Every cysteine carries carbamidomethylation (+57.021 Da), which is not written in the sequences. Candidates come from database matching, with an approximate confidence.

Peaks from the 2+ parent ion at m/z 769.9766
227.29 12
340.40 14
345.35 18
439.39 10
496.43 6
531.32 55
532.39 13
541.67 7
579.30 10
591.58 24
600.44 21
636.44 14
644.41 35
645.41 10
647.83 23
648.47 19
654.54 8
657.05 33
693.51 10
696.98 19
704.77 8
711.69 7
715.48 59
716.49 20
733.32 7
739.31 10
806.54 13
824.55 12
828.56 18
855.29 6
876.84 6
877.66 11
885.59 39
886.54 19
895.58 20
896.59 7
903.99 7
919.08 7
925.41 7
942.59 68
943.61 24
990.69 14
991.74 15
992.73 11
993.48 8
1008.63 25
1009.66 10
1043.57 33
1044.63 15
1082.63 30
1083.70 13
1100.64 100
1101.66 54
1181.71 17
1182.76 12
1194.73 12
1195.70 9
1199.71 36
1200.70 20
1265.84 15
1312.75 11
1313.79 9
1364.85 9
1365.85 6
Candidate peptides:
1) ILIVGTGGLALWAVR: almost certain
Molecular formula: C73H123N19O17; Mass error: +2.7 ppm; Matched intensity: 84%; Cleavages seen: 13 of 14; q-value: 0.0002; Observed mass: 1537.939 Da; Residues whose order the peaks leave open: none
Ion assignments:
m/z 1100.64: y11
m/z 942.59: y9
m/z 715.48: y6
m/z 531.32: y4
m/z 1101.66: y11 isotope
m/z 885.59: y8
m/z 1199.71: y12
m/z 644.41: y5
m/z 1043.57: y10
m/z 657.05: y13^2+
m/z 1082.63: y11-H2O
m/z 1008.63: b11
m/z 943.61: y9 isotope
m/z 600.44: y12^2+
m/z 1200.70: y12 isotope
m/z 716.49: y6 isotope
m/z 895.58: b10
m/z 886.54: y8 isotope
m/z 828.56: y7
m/z 345.35: y3
m/z 1181.71: y12-H2O
m/z 1044.63: y10 isotope
m/z 1265.84: b13
m/z 340.40: b3
m/z 636.44: b7-H2O
m/z 990.69: b11-H2O
m/z 806.54: b9-H2O
m/z 532.39: y4 isotope
m/z 1083.70: y11-H2O isotope
m/z 824.55: b9
m/z 1194.73: b12
m/z 227.29: b2
m/z 1182.76: y12-H2O isotope
m/z 877.66: b10-H2O
m/z 1312.75: y13
m/z 645.41: y5 isotope
m/z 693.51: b8-H2O
m/z 1009.66: b11 isotope
m/z 439.39: b4
m/z 1313.79: y13 isotope
m/z 1195.70: b12 isotope
m/z 1364.85: b14
m/z 654.54: b7
m/z 925.41: y9-NH3
m/z 896.59: b10 isotope
m/z 496.43: b5
m/z 1365.85: b14 isotope

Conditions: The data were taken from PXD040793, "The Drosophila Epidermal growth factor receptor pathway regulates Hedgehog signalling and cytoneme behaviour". The material is from Drosophila melanogaster. The study asks how the EGFR pathway regulates Hedgehog signalling and cytoneme behaviour in Drosophila epithelia, with a focus on the Hh co-receptor Ihog. To find Ihog-binding proteins, larvae expressing Ihog-RFP or RFP alone were lysed, the tagged proteins were pulled down with RFP-Trap beads, and the co-precipitated proteins were identified by LC-MS/MS. Experimental condition: material: whole larvae; genotype: act-Gal4, Gal80ts > UAS-Ihog-RFP; treatment: RFP-Trap pull-down of Ihog-RFP; time: 18 h transgene expression; extract: RFP-Trap immunoprecipitate. Digest: trypsin. Instrument used: LTQ Orbitrap Velos. Fragmentation used: CID. Fragment masses are of low resolution, good to about 0.5 m/z.